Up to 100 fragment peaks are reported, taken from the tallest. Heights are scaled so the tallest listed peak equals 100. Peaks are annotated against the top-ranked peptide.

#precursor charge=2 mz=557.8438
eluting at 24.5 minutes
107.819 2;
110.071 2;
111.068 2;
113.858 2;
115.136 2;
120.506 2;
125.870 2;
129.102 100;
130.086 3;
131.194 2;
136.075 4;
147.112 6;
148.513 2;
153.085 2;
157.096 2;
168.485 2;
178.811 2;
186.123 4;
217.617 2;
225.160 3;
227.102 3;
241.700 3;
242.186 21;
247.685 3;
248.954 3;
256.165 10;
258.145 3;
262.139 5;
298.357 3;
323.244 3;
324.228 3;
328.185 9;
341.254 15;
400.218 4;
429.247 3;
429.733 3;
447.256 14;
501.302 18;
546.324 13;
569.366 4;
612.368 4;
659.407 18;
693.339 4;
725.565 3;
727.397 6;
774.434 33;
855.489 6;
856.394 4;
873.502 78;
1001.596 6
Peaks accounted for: 129.102 y1-H2O, 130.086 y1-NH3, 147.112 y1, 157.096 internal VG, 186.123 internal GK, 225.160 b2-NH3, 242.186 b2, 262.139 y2, 323.244 b3-H2O, 324.228 b3-NH3, 328.185 internal VDI, 341.254 b3, 400.218 internal VGKD, 429.247 y4-H2O, 447.256 y4, 501.302 y9(2+), 546.324 y5, 569.366 b5, 659.407 y6, 774.434 y7, 855.489 y8-H2O, 873.502 y8, 1001.596 y9
Best hit: LKVDIVGKDK
Reliability: 0.99
Monoisotopic mass: 1113.6758 Da
Matched intensity: 82%
Bond coverage: 8 of 9
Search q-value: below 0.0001
From protein: Hypothetical lipoprotein (Fjoh_2420, A5FH76)
Position in protein: 73-82
Taxon: Flavobacterium johnsoniae
Order taken from the database: G7-K8

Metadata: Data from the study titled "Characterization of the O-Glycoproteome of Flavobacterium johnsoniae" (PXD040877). Sample source (organism): Flavobacterium johnsoniae UW101. Conditions of this sample: strain: UW101; extract: SDS-PAGE gel bands, trypsin digest. Protease for the digest: trypsin. Acquired on Orbitrap Fusion Lumos.